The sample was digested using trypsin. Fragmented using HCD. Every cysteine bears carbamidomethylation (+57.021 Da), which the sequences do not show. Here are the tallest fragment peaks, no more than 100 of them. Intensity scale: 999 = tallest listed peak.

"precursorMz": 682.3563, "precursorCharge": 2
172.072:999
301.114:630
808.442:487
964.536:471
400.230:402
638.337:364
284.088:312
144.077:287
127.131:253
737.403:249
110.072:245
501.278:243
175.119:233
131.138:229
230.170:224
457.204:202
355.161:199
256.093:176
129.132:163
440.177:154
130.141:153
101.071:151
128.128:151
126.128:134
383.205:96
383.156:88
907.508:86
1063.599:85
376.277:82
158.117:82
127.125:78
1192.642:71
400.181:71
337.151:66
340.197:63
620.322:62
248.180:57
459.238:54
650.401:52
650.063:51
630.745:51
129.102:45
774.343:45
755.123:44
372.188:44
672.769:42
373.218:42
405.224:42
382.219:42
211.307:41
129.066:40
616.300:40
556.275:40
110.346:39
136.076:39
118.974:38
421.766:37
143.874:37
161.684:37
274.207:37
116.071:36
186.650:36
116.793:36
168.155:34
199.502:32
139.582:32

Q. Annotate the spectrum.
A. y1+ (175.119) | y3+ (400.230) | y4+ (501.278) | y5+ (638.337) | y6+ (737.403) | y7+ (808.442) | y8+ (907.508) | y9+ (964.536) | y10+ (1063.599) | y11+ (1192.642) | b1+ (172.072) | b2+ (301.114) | b3+ (400.181) | b4+ (457.204) | b5+ (556.275) | y3-H2O+ (382.219) | y3-NH3+ (383.205) | y5-H2O+ (620.322) | b2-NH3+ (284.088) | b3-NH3+ (383.156) | b4-NH3+ (440.177) | a1+ (144.077) | a3+ (372.188) | imm Q (101.071) | imm H (110.072)

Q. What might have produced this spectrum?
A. (+43.01)-QEVGVAVHTPQR
Match probability: 99%